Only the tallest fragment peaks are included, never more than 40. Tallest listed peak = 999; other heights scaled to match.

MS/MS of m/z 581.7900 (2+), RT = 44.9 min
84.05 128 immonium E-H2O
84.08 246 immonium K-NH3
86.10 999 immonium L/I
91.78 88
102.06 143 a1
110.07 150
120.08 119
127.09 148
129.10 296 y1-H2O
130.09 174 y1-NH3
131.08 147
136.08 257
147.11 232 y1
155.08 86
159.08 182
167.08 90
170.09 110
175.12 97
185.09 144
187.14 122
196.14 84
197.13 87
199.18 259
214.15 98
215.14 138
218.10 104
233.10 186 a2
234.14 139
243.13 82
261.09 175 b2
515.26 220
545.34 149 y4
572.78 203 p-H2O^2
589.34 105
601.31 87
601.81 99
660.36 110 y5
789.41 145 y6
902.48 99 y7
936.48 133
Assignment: EMLEDIREK
Assignment confidence: high
Modifications: none; Formula: C48H83N13O18S; Calculated monoisotopic mass: 1161.5700 Da; Mass error: -3.9 ppm; Explained intensity: 49%; Bond coverage: 5 of 8; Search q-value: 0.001; Precursor neutral mass: 1161.565 Da; Residues whose order the peaks leave open: E1-M2, I6-E8

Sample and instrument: Sampled organism(s): Mus musculus. Frozen retinas ground in liquid nitrogen, lysed in SDC buffer, reduced with TCEP, alkylated with chloroacetamide, digested with Lys-C and trypsin, desalted on C18; label-free DDA LC-MS/MS on Q Exactive, MaxQuant/MaxLFQ quantification. Sample details: material: retina; genotype: wild type; health: healthy; time: postnatal day 38; setting: dark rearing to postnatal day 28, then cyclic light rearing for 9 days; sex: female. Proteolytic enzyme: trypsin. Fragmentation by HCD; spectra measured on Q Exactive.